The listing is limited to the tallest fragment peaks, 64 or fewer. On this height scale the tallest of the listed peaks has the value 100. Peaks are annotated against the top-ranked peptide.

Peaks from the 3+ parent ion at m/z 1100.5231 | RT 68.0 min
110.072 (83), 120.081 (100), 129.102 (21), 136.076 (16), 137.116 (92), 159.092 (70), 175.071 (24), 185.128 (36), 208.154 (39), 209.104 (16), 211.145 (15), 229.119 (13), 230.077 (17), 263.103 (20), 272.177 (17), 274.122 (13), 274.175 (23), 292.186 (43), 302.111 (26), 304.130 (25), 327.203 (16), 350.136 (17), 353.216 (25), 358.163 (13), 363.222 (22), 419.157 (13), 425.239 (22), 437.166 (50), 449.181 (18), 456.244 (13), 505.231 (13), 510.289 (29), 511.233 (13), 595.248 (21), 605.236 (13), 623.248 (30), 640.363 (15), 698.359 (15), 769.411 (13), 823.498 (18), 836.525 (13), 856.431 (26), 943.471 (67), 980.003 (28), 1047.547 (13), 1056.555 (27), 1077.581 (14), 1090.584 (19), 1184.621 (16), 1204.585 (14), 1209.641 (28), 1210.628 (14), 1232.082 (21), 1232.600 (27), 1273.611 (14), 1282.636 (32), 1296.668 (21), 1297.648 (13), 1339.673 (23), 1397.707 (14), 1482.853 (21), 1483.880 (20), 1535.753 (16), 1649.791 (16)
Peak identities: immonium H 110.072 | immonium F 120.081 | immonium Y 136.076 | y1 185.128 | b2 208.154 | y3 327.203 | y4 456.244 | y6 640.363 | b6 698.359 | y7 769.411 | y8 856.431 | y9 943.471 | y10 1056.555 | y11 1184.621
Sequence: AK(+8.01)VDEFPLC(+57.02)GHMVSDEYEQLSSEALEAAR(+10.01), 0.90
Mass error: +7.1 ppm; Bond coverage: 11 of 28; From protein: Large ribosomal subunit protein uL16 (RPL10, P27635); Location: 41-69; Measured neutral mass: 3298.547 Da

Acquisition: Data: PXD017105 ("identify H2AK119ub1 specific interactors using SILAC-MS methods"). Sample origin: Homo sapiens. The sample: strain: HEK293T; material: nuclear extract pull-down; extract: mononucleosome pull-down, in-gel digest; bait: H2AK119ub1 mononucleosome and unmodified H2A mononucleosome mixed. Digest: trypsin. Instrument used: Q Exactive. Fragmentation used: HCD.